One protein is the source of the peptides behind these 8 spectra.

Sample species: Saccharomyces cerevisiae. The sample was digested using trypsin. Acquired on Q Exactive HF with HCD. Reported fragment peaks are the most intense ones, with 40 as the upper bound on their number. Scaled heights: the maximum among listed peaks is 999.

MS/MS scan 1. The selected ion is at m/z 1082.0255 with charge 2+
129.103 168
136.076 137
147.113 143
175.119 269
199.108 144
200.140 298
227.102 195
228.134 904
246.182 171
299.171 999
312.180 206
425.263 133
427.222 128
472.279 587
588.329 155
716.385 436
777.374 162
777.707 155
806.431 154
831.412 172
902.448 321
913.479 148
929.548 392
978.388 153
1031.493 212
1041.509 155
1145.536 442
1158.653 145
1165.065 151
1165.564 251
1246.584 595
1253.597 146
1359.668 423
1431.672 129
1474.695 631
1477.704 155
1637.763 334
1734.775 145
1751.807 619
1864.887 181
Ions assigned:
* 175.119 = y(1) +R
* 312.180 = y(2) +H
* 425.263 = y(3) +L
* 588.329 = y(4) +Y
* 716.385 = y(5) +Q
* 831.412 = y(6) +D
* 902.448 = y(7) +A
* 1031.493 = y(8) +E
* 1145.536 = y(9) +N
* 1246.584 = y(10) +T
* 1359.668 = y(11) +L
* 1474.695 = y(12) +D
* 1637.763 = y(13) +Y
* 1751.807 = y(14) +N
* 1864.887 = y(15) +I
* 228.134 = b(2) +NL
* 299.171 = b(3) +A
* 1734.775 = y(14)-NH3
* 200.140 = a(2)
* 136.076 = Y immonium
ID: NLAINYDLTNEADQYLHR - confident

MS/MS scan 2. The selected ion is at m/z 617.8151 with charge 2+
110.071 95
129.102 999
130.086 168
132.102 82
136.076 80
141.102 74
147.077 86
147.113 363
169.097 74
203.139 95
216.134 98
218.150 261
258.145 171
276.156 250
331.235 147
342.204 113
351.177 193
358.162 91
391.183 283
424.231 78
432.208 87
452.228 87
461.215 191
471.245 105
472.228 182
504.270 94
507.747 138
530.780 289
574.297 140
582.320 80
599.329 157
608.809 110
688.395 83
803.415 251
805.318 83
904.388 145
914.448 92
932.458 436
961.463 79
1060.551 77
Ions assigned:
* 147.113 = y(1) +K
* 218.150 = y(2) +A
* 331.235 = y(3) +L
* 688.395 = y(6) +EEV
* 803.415 = y(7) +D
* 932.458 = y(8) +E
* 1060.551 = y(9) +K
* 530.780 = y(9) 2+
* 574.297 = y(10) 2+ +S
* 432.208 = b(4)
* 805.318 = b(7) +DEE
* 904.388 = b(8) +V
* 129.102 = y(1)-H2O
* 130.086 = y(1)-NH3
* 914.448 = y(8)-H2O
* 147.077 = a(2)
* 608.809 = precursor-H2O 2+
* 216.134 = internal SK
* 258.145 = internal KE
* 342.204 = internal EVL
* 358.162 = internal EEV
* 471.245 = internal EEVL
ID: SSKEDEEVLAK - probable

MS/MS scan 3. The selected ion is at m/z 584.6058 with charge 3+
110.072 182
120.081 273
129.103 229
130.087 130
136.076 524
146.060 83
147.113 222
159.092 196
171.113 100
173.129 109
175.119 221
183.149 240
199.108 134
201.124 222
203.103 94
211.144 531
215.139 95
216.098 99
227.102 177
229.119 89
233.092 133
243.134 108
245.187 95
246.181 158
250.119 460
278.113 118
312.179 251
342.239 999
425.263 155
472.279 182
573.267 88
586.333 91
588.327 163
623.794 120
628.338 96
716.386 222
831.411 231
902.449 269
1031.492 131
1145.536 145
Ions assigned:
* 175.119 = y(1) +R
* 312.179 = y(2) +H
* 425.263 = y(3) +L
* 588.327 = y(4) +Y
* 716.386 = y(5) +Q
* 831.411 = y(6) +D
* 902.449 = y(7) +A
* 1031.492 = y(8) +E
* 1145.536 = y(9) +N
* 573.267 = y(9) 2+
* 623.794 = y(10) 2+ +T
* 278.113 = b(2) +NY
* 250.119 = a(2)
* 201.124 = internal DL-CO
* 215.139 = internal LT
* 216.098 = internal TN
* 229.119 = internal DL
* 110.072 = H immonium
* 136.076 = Y immonium
ID: NYDLTNEADQYLHR - confident

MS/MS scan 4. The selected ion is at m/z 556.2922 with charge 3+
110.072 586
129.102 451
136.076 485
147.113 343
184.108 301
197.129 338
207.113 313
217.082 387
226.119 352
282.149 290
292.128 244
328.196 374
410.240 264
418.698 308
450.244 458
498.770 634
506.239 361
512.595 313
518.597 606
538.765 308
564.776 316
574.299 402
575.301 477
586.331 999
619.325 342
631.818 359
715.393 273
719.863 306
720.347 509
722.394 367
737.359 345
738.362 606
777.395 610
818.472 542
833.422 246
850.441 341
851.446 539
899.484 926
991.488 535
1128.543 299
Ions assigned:
* 147.113 = y(1) +K
* 506.239 = y(4) +C[+57.0215]QA
* 619.325 = y(5) +L
* 833.422 = y(7) +DV
* 991.488 = y(9) +GT
* 1128.543 = y(10) +H
* 564.776 = y(10) 2+
* 777.395 = y(14) 2+
* 518.597 = y(14) 3+
* 129.102 = y(1)-H2O
* 328.196 = y(3)-H2O
* 719.863 = y(13)-H2O 2+
* 720.347 = y(13)-NH3 2+
* 715.393 = b(7)-H2O
* 110.072 = H immonium
ID: IPQSIHGTDVLC[+57.0215]QAK - confident

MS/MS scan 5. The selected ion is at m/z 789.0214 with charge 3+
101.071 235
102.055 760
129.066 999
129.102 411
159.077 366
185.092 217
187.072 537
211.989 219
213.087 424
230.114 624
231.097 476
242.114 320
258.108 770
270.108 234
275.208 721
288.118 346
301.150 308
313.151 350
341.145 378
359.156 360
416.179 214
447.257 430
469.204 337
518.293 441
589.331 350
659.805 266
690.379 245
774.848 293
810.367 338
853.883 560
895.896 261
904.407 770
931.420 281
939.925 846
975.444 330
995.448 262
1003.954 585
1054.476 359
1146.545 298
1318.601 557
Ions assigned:
* 275.208 = y(2) +KK
* 447.257 = y(4) +GD
* 518.293 = y(5) +A
* 589.331 = y(6) +A
* 690.379 = y(7) +T
* 1146.545 = y(11)
* 1318.601 = y(13) +GD
* 659.805 = y(13) 2+
* 774.848 = y(15) 2+ +TE
* 810.367 = y(16) 2+ +A
* 853.883 = y(17) 2+ +S
* 904.407 = y(18) 2+ +T
* 939.925 = y(19) 2+ +A
* 975.444 = y(20) 2+ +A
* 1003.954 = y(21) 2+ +G
* 1054.476 = y(22) 2+ +T
* 129.066 = b(2) +AG
* 258.108 = b(3) +E
* 359.156 = b(4) +T
* 416.179 = b(5) +G
* 129.102 = y(1)-H2O
* 895.896 = y(18)-NH3 2+
* 931.420 = y(19)-NH3 2+
* 995.448 = y(21)-NH3 2+
* 341.145 = b(4)-H2O
* 469.204 = b(6)-H2O
* 101.071 = a(2)
* 230.114 = a(3)
* 159.077 = internal TG
* 187.072 = internal GE
* 213.087 = internal ET-H2O
* 231.097 = internal ET
* 270.108 = internal GET-H2O
* 288.118 = internal GET
* 301.150 = internal GDK
* 102.055 = E immonium
ID: AGETGAATSATEGDNNNNTAAGDKK - confident

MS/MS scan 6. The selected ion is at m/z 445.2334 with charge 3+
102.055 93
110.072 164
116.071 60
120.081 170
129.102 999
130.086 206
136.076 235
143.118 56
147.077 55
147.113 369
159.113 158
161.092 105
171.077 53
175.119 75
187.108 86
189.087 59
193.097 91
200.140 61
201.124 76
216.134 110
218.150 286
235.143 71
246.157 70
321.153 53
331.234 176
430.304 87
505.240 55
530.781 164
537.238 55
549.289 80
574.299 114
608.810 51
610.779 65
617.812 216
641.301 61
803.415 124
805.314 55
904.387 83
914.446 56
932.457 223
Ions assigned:
* 147.113 = y(1) +K
* 218.150 = y(2) +A
* 331.234 = y(3) +L
* 430.304 = y(4) +V
* 803.415 = y(7) +DEE
* 932.457 = y(8) +E
* 530.781 = y(9) 2+ +K
* 574.299 = y(10) 2+ +S
* 617.812 = y(11) 2+ +S
* 187.108 = b(2) +VS
* 904.387 = b(8)
* 129.102 = y(1)-H2O
* 130.086 = y(1)-NH3
* 200.140 = y(2)-H2O
* 201.124 = y(2)-NH3
* 914.446 = y(8)-H2O
* 608.810 = y(11)-H2O 2+
* 159.113 = a(2)
* 216.134 = internal SK
* 102.055 = E immonium
ID: VSSKEDEEVLAK - confident

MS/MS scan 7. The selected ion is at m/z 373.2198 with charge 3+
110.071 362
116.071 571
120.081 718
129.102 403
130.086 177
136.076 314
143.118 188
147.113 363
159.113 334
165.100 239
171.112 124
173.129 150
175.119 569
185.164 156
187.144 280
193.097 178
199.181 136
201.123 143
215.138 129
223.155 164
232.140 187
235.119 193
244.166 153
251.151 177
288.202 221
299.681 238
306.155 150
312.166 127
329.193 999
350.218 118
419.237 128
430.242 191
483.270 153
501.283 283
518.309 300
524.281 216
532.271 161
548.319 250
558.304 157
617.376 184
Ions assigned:
* 175.119 = y(1) +R
* 232.140 = y(2) +G
* 329.193 = y(3) +P
* 165.100 = y(3) 2+
* 430.242 = y(4) +T
* 501.283 = y(5) +A
* 306.155 = b(3) +APH
* 419.237 = b(4) +I
* 518.309 = b(5) +V
* 617.376 = b(6) +V
* 312.166 = y(3)-NH3
* 483.270 = y(5)-H2O
* 350.218 = internal HIV
* 110.071 = H immonium
ID: APHIVVATPGR - confident

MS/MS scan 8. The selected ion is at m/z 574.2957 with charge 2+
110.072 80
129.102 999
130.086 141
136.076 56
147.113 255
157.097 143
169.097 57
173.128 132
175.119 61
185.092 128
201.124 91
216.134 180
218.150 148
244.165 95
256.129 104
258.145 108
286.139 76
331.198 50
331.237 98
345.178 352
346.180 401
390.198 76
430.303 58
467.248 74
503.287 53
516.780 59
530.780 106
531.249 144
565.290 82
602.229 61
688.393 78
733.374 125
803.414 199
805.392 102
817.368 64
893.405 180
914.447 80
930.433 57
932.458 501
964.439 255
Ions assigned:
* 147.113 = y(1) +K
* 218.150 = y(2) +A
* 331.237 = y(3) +L
* 430.303 = y(4) +V
* 688.393 = y(6) +EE
* 803.414 = y(7) +D
* 932.458 = y(8) +E
* 530.780 = y(9) 2+ +K
* 216.134 = b(2) +SK
* 345.178 = b(3) +E
* 930.433 = b(8)
* 129.102 = y(1)-H2O
* 130.086 = y(1)-NH3
* 201.124 = y(2)-NH3
* 914.447 = y(8)-H2O
* 565.290 = precursor-H2O 2+
* 258.145 = internal KE
ID: SKEDEEVLAK - confident

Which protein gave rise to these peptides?
ATP-dependent RNA helicase SUB2 (SUB2, Q07478).

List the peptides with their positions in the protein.
AGETGAATSATEGDNNNNTAAGDKK (29-53), IPQSIHGTDVLCQAK (93-107), APHIVVATPGR (184-194), NLAINYDLTNEADQYLHR (376-393), NYDLTNEADQYLHR (380-393), VSSKEDEEVLAK (410-421), SSKEDEEVLAK (411-421), SKEDEEVLAK (412-421).

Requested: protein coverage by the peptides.
18% of the sequence (81 out of 446 residues).